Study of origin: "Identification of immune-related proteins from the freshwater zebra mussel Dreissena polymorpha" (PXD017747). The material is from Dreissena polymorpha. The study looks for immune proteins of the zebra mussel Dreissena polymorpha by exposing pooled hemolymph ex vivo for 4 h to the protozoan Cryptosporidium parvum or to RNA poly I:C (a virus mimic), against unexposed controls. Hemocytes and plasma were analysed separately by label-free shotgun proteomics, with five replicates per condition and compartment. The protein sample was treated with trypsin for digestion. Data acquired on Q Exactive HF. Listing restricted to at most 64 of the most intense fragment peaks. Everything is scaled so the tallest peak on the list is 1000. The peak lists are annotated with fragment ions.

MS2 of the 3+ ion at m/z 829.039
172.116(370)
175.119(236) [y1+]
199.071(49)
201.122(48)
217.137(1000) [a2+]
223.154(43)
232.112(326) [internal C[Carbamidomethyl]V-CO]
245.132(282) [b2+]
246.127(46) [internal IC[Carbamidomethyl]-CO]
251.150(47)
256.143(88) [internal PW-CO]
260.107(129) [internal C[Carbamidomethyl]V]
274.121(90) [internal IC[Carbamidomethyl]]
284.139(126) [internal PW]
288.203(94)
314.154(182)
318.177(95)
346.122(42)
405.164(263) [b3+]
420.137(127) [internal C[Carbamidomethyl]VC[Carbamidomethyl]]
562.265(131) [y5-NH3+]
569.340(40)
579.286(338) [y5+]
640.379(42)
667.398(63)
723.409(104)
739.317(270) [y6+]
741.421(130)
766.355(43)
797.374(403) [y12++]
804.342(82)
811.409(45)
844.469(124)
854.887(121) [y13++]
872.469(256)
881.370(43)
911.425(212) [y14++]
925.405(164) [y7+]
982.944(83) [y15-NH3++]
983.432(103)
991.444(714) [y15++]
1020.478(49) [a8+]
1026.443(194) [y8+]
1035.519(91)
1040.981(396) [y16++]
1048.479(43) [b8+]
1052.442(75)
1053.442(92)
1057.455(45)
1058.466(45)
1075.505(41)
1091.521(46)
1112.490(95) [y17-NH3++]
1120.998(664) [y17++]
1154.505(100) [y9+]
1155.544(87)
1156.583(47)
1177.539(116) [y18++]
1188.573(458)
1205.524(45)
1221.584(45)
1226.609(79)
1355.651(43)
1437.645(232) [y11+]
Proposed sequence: MIC[Carbamidomethyl]VC[Carbamidomethyl]LDRPWQTWC[Carbamidomethyl]PSGYR, confident, 99%
Mods: carbamidomethylation on C3, carbamidomethylation on C5 and carbamidomethylation on C14; Calculated mass: 2484.0959 Da; Source protein: Uncharacterized protein (DPMN_120027, A0A9D4GMZ3); Termini: one end was not made by the enzyme; Stretches of unproven order: P9-W10, P15-Y18